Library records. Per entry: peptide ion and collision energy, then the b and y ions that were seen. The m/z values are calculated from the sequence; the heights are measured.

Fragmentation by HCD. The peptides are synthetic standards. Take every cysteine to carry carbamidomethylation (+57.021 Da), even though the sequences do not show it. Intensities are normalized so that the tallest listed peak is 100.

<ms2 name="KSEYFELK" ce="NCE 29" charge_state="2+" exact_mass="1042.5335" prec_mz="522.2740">
<mz_values>828.4138 699.3712 260.1969 216.1343 147.1128 345.1768 536.3079 784.3512 389.2395 897.4352 508.2402 915.4458 655.3086</mz_values>
<intensity_values>100 37 29 28 22 14 13 10 8 7 4 3 2</intensity_values>
<annotation>"y6" "y5" "y2" "b2" "y1" "b3" "y4" "b6" "y3" "b7" "b4" "y7" "b5"</annotation>
</ms2>

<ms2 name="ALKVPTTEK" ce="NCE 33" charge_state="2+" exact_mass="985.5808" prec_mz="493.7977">
<mz_values>575.3035 674.3719 802.4669 412.2918 377.2031 401.7371 147.1128 478.2508 185.1284 276.1554 313.2234 458.2791 288.1554</mz_values>
<intensity_values>100 36 23 22 14 11 9 7 6 5 5 3 2</intensity_values>
<annotation>"y5" "y6" "y7" "b4" "y3" "y7 2+" "y1" "y4" "b2" "y2" "b3" "y8 2+" "y5 2+"</annotation>
</ms2>

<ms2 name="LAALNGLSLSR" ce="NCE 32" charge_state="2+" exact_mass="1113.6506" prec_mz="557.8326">
<mz_values>746.4155 185.1284 256.1656 632.3726 930.5367 859.4996 462.2671 1001.5738 575.3511 175.1190 375.2350 369.2496 540.3140 262.1510</mz_values>
<intensity_values>100 85 71 58 46 34 33 16 15 11 8 7 7 6</intensity_values>
<annotation>"y7" "b2" "b3" "y6" "y9" "y8" "y4" "y10" "y5" "y1" "y3" "b4" "b6" "y2"</annotation>
</ms2>

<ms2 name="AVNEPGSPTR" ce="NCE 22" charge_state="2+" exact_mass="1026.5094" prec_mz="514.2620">
<mz_values>614.3256 414.1983 429.2092 857.4112 171.1128 285.1557 743.3682 307.6665 373.2194 517.2729 478.7434 655.3046 460.2514</mz_values>
<intensity_values>100 34 24 23 14 13 9 7 6 4 3 3 1</intensity_values>
<annotation>"y6" "b4" "y8 2+" "y8" "b2" "b3" "y7" "y6 2+" "y3" "y5" "y9 2+" "b7" "y4"</annotation>
</ms2>

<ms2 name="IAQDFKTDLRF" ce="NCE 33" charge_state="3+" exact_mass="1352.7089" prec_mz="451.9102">
<mz_values>435.2714 651.3461 166.0863 620.8196 779.4410 926.5094 1041.5364 550.2984 185.1284 390.2242 463.7584 521.2719 585.3011 322.1874 313.1870</mz_values>
<intensity_values>100 65 59 44 34 28 28 21 17 13 13 11 9 8 3</intensity_values>
<annotation>"y3" "y5" "y1" "y10 2+" "y6" "y7" "y8" "y4" "b2" "y6 2+" "y7 2+" "y8 2+" "y9 2+" "y2" "b3"</annotation>
</ms2>

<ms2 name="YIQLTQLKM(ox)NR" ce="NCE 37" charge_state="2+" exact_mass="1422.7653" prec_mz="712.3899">
<mz_values>906.4825 405.2133 277.1547 1019.5667 564.2922 677.3763 805.4349 1147.6252 436.1973 175.1190 574.3162 619.3450 289.1619 453.7449 510.2870 630.8583 518.2973</mz_values>
<intensity_values>100 95 68 54 42 39 39 39 26 25 21 19 18 16 14 12 11</intensity_values>
<annotation>"y7" "b3" "b2" "y8" "y4" "y5" "y6" "y9" "y3" "y1" "y9 2+" "b5" "y2" "y7 2+" "y8 2+" "y10 2+" "b4"</annotation>
</ms2>

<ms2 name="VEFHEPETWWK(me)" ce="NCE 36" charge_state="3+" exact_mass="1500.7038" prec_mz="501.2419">
<mz_values>860.4301 634.3348 347.2078 989.4727 533.2871 161.1284 563.7695 229.1183 763.3774 430.7187 513.2456 637.3036 317.6710 642.2882 321.6477</mz_values>
<intensity_values>100 42 40 31 21 19 15 14 12 7 7 6 3 3 2</intensity_values>
<annotation>"y6" "y4" "y2" "y7" "y3" "y1" "y8 2+" "b2" "y5" "y6 2+" "b4" "y9 2+" "y4 2+" "b5" "b5 2+"</annotation>
</ms2>

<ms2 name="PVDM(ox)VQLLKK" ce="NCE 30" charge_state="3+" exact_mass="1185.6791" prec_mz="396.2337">
<mz_values>459.1908 312.1554 501.3759 275.2078 388.2918 147.1128 558.2592 629.4344 728.5029 197.1284 495.7863 686.3178 545.3204 438.2728 251.1916 990.5652 875.5383 194.6496 799.4019</mz_values>
<intensity_values>100 69 65 47 41 32 31 25 16 14 13 12 11 6 5 5 3 2 2</intensity_values>
<annotation>"b4" "b3" "y4" "y2" "y3" "y1" "b5" "y5" "y6" "b2" "y8 2+" "b6" "y9 2+" "y7 2+" "y4 2+" "y8" "y7" "y3 2+" "b7"</annotation>
</ms2>

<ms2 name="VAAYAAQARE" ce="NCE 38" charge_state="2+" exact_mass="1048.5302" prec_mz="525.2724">
<mz_values>171.1128 645.3315 574.2944 879.4319 242.1499 808.3948 950.4690 503.2572 375.1987 304.1616 148.0604 404.7010 405.2133 323.1694</mz_values>
<intensity_values>100 70 46 44 39 33 19 15 10 5 4 2 2 1</intensity_values>
<annotation>"b2" "y6" "y5" "y8" "b3" "y7" "y9" "y4" "y3" "y2" "y1" "y7 2+" "b4" "y6 2+"</annotation>
</ms2>